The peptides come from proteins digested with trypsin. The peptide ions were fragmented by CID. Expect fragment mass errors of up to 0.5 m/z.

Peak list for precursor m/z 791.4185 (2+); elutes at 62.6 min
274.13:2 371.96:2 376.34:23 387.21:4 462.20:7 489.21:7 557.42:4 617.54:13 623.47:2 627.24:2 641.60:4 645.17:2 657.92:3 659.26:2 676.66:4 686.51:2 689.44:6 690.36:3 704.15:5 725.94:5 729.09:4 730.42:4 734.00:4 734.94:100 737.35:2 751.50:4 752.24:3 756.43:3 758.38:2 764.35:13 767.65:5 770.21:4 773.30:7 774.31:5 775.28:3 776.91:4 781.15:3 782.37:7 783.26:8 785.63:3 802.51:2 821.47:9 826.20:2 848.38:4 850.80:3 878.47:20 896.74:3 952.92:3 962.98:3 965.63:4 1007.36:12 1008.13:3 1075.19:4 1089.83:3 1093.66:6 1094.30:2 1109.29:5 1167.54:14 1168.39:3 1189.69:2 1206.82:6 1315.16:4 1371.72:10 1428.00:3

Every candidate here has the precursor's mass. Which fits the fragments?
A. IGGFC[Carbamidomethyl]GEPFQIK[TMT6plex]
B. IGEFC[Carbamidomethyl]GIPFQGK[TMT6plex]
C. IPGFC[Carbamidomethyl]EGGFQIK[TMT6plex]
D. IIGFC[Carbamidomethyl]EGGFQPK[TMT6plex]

IPGFC[Carbamidomethyl]EGGFQIK[TMT6plex], labeled C. Match counts for b and y ions: 8 for A, 5 for B, 17 for C and 5 for D.

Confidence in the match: 0.99
Identified fragments: {"y1": 376.34, "a4": 387.21, "y2": 489.21, "y3": 617.54, "y9++": 657.92, "b6": 704.15, "y11++": 734.94, "y4": 764.35, "y5": 821.47, "y6": 878.47, "y7": 1007.36, "y8": 1167.54, "y8 isotope": 1168.39, "y10": 1371.72}